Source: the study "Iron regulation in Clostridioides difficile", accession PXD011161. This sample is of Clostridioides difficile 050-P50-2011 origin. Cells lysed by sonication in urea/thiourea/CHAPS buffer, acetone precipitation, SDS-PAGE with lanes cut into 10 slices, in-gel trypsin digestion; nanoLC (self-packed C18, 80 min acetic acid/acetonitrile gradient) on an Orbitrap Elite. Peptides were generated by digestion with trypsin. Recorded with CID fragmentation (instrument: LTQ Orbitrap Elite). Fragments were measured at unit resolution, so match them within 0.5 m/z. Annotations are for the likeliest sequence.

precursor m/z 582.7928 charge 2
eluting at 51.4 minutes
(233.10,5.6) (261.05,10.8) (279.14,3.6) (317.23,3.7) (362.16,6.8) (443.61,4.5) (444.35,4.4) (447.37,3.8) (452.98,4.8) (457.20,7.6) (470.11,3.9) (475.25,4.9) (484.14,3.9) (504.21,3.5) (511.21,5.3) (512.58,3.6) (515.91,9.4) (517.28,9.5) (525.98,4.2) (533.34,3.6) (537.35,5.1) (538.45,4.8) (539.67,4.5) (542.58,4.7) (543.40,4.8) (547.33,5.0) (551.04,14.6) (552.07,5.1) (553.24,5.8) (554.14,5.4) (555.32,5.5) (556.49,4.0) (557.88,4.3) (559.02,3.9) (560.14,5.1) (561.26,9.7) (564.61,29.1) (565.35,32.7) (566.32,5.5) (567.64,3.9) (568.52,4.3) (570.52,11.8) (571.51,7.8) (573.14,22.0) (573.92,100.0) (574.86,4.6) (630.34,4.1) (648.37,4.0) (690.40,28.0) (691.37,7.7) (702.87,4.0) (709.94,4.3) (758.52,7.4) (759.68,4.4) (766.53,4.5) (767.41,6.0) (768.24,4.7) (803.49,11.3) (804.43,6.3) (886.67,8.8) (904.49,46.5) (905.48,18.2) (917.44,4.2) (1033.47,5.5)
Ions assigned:
| m/z | ion |
|---|---|
| 573.92 | p-H2O++ |
| 904.49 | y8 |
| 690.40 | y6 |
| 905.48 | y8 M+1 |
| 803.49 | y7 |
| 261.05 | b2 |
| 561.26 | y5 |
| 517.28 | y9++ |
| 691.37 | y6 M+1 |
| 457.20 | b4-H2O |
| 362.16 | b3 |
| 233.10 | a2 |
| 1033.47 | y9 |
| 475.25 | b4 |
| 543.40 | y5-H2O |
| 917.44 | b8 |
Proposed peptide: METIEEAITK, 99%
Modifications: none; Molecular formula: C49H85N11O19S; Calculated monoisotopic mass: 1163.5744 Da; Share of listed intensity explained: 47%; Cleavages seen: 6 of 9; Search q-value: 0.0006